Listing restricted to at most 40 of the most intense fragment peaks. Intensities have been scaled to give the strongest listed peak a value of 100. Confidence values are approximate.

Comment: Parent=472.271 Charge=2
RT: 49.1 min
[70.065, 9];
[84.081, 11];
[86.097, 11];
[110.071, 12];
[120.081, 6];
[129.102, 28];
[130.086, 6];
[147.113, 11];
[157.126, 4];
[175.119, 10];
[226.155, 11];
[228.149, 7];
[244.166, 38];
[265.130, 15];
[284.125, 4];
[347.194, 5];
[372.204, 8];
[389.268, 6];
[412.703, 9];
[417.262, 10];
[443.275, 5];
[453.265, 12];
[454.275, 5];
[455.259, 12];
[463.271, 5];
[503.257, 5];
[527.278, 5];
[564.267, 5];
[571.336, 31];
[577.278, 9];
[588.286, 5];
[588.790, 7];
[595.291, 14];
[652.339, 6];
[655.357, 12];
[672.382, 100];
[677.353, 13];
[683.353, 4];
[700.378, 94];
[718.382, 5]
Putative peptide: RLFPGEPK (98%)
Molecular formula: C44H70N12O11; Calculated monoisotopic mass: 942.5287 Da; Backbone bonds with an ion: 4 of 7; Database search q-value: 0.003; Measured neutral mass: 942.527 Da; Peptide ends: one end was not made by the enzyme
What each peak is: 672.382 is a(6), 700.378 is b(6), 244.166 is y(2), 571.336 is b(5), 129.102 is y(1)-18, 147.113 is y(1), 86.097 is imm. L/I, 84.081 is imm. K-17, 226.155 is y(2)-18, 417.262 is b(3), 70.065 is imm. P, 120.081 is imm. F, 130.086 is y(1)-17, 389.268 is a(3), 463.271 is parent-18(2+), 527.278 is y(5), 683.353 is b(6)-17, 284.125 is internal PGE

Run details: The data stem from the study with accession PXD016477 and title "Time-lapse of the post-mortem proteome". The sample comes from Mus musculus. This study follows the proteome of the mouse mandible (dentary) through post-mortem time to see which cellular pathways persist or change after death. Dentaries from adult male mice kept at 21 °C after death were collected at 1, 3, 6, 24, 96, 168 and 720 h post-mortem, with three or four dentaries per time point, and compared by label-free spectral counting. Sample details: strain: CBB6F1; material: mandible (dentary); genotype: wild type; treatment: post-mortem at 21 °C; time: 24 h post-mortem. The protease used was trypsin. These spectra were measured on Q Exactive.